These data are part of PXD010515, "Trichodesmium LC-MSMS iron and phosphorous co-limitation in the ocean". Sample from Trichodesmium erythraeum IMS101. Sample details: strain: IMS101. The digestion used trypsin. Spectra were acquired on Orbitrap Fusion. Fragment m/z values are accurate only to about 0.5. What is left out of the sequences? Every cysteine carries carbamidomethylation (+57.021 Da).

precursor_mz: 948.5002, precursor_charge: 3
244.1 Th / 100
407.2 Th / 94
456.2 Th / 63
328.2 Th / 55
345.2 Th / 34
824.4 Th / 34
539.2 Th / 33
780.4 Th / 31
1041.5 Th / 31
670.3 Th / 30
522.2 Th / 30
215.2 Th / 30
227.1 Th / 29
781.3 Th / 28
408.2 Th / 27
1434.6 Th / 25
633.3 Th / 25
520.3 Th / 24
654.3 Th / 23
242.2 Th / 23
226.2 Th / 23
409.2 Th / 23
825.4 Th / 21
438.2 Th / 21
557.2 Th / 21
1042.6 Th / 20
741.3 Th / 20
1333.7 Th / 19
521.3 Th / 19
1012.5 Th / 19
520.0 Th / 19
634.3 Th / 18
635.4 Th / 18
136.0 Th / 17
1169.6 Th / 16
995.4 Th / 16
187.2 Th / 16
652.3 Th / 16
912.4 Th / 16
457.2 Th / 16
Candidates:
* VDIQPETQTLATITYQNFFLLYPK, probability 99%
Modifications: none
Chemical formula: C134H203N29O39
Calculated mass: 2842.4793 Da
Cleavages seen: 12 of 23
Protein: Protein translocase subunit SecA (secA, Q10VW7)
Labelled peaks:
| m/z | ion |
|---|---|
| 136.0 | immonium Y |
| 215.2 | b2 |
| 226.2 | y2-H2O |
| 227.1 | y2-NH3 |
| 244.1 | y2 |
| 328.2 | b3 |
| 407.2 | y3 |
| 408.2 | y3 iso1 |
| 438.2 | b4-H2O |
| 456.2 | b4 |
| 457.2 | b4 iso1 |
| 520.3 | y4 |
| 633.3 | y5 |
| 654.3 | a6 |
| 780.4 | y6 |
| 824.4 | y13++ |
| 995.4 | b9-NH3 |
| 1012.5 | b9 |
| 1041.5 | y8 |
| 1042.6 | y8 iso1 |
| 1169.6 | y9 |